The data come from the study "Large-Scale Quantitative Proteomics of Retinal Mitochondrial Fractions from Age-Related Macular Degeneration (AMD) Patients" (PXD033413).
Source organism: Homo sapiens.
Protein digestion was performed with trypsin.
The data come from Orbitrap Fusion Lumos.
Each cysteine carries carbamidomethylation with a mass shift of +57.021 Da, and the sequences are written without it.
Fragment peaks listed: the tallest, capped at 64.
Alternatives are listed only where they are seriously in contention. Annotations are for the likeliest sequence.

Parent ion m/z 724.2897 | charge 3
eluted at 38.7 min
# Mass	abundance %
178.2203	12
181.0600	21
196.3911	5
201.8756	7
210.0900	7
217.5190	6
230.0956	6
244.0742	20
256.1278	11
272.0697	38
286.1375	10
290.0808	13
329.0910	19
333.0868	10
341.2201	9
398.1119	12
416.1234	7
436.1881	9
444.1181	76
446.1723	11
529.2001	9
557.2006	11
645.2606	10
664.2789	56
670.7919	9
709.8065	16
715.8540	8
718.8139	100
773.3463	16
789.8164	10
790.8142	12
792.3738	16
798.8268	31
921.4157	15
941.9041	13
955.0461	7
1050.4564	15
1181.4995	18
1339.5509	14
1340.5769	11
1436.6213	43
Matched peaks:
  436.1881 y3
  664.2789 y5
  792.3738 y6
  921.4157 y7
  1050.4564 y8
  1181.4995 y9
  1436.6213 y12
  718.8139 y12^2+
  798.8268 y13^2+
  290.0808 b2
  709.8065 y12-H2O^2+
  789.8164 y13-H2O^2+
  272.0697 b2-H2O
  329.0910 b3-H2O
  444.1181 b4-H2O
  557.2006 b5-H2O
  256.1278 internal-PGT
  286.1375 internal-GDL
  333.0868 internal-CGD
  446.1723 internal-CGDL
Likeliest peptide: ECGDLCPGTMEEKPMCEK
Confidence: firm, 99%
Modifications: only the fixed ones
Chemical formula: C85H139N23O33S5
Calculated mass: 2169.8509 Da
Precursor error: -1.7 ppm
Explained intensity: 70%
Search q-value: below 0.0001
Protein: Insulin-like growth factor 1 receptor (IGF1R, P08069)